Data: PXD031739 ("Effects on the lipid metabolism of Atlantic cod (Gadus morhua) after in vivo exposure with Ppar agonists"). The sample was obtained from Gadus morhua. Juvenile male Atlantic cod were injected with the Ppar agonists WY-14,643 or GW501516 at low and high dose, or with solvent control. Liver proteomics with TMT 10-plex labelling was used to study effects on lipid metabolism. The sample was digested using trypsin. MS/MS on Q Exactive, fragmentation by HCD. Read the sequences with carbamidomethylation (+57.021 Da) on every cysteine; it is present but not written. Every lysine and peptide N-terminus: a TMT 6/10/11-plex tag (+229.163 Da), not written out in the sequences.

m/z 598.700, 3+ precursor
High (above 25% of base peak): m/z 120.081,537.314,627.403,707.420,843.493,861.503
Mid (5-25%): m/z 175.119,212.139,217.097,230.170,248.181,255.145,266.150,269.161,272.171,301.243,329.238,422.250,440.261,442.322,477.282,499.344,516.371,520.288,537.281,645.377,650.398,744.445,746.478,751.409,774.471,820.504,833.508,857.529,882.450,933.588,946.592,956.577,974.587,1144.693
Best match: VLGQFSLIGIPPAPR [99%]
Calculated mass: 1793.0766 Da
Backbone bonds with an ion: 13 of 14
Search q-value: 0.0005
Neutral mass: 1793.078 Da
Fragment ions: 175.12 y1 | 272.17 y2 | 440.26 y4 | 537.31 y5 | 269.16 y5 2+ | 650.40 y6 | 707.42 y7 | 820.50 y8 | 933.59 y9 | 329.24 b1 | 442.32 b2 | 499.34 b3 | 627.40 b4 | 774.47 b5 | 861.50 b6 | 974.59 b7 | 1144.69 b9 | 255.15 y2-NH3 | 422.25 y4-H2O | 520.29 y5-NH3 | 843.49 b6-H2O | 956.58 b7-H2O | 301.24 a1 | 746.48 a5 | 833.51 a6 | 946.59 a7 | 266.15 internal-PPA | 120.08 Imm-F | 230.17 cleaved tag